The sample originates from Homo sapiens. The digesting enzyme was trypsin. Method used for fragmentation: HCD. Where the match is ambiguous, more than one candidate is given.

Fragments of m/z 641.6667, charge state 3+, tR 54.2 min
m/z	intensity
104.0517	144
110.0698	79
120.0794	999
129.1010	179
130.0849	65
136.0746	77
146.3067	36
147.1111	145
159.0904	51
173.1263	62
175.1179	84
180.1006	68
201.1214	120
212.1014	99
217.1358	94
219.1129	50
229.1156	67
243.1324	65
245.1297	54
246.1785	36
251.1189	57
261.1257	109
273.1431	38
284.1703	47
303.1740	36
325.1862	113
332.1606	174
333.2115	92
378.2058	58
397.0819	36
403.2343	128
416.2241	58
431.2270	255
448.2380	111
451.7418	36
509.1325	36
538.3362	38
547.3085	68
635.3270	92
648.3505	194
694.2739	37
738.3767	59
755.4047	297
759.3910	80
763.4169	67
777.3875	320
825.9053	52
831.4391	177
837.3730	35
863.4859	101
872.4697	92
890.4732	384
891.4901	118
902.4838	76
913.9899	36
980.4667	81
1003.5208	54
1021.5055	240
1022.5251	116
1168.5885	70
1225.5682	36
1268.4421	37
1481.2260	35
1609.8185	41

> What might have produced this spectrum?
LM(+15.99)AVPNLFMLETVDSVK
Probability: 0.99

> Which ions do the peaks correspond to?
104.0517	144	imm. M
110.0698	79	unassigned
120.0794	999	imm. F
129.1010	179	y1-H2O
130.0849	65	y1-NH3
136.0746	77	unassigned
146.3067	36	unassigned
147.1111	145	y1
159.0904	51	unassigned
173.1263	62	internal TV-CO
175.1179	84	unassigned
180.1006	68	unassigned
201.1214	120	internal TV
212.1014	99	internal PN
217.1358	94	internal ML-CO
219.1129	50	unassigned
229.1156	67	unassigned
243.1324	65	internal LE
245.1297	54	internal ML
246.1785	36	y2
251.1189	57	unassigned
261.1257	109	b2
273.1431	38	unassigned
284.1703	47	unassigned
303.1740	36	unassigned
325.1862	113	internal PNL
332.1606	174	b3
333.2115	92	y3
378.2058	58	unassigned
397.0819	36	unassigned
403.2343	128	a4
416.2241	58	unassigned
431.2270	255	b4
448.2380	111	y4
451.7418	36	unassigned
509.1325	36	unassigned
538.3362	38	unassigned
547.3085	68	y5
635.3270	92	unassigned
648.3505	194	y6
694.2739	37	unassigned
738.3767	59	b7-NH3
755.4047	297	b7
759.3910	80	y7-H2O
763.4169	67	unassigned
777.3875	320	y7
825.9053	52	unassigned
831.4391	177	unassigned
837.3730	35	unassigned
863.4859	101	unassigned
872.4697	92	y8-H2O
890.4732	384	y8
891.4901	118	unassigned
902.4838	76	b8
913.9899	36	unassigned
980.4667	81	unassigned
1003.5208	54	y9-H2O
1021.5055	240	y9
1022.5251	116	unassigned
1168.5885	70	y10
1225.5682	36	unassigned
1268.4421	37	unassigned
1481.2260	35	unassigned
1609.8185	41	unassigned

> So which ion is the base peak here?
It is imm. F at m/z 120.0794: the immonium ion of phenylalanine.

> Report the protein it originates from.
Pyridoxal phosphate homeostasis protein (PLPBP, O94903), residues 105 to 121.

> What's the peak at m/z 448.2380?
m/z 448.2380 corresponds to y4, i.e. the last 4 residues (DSVK), charge 1+.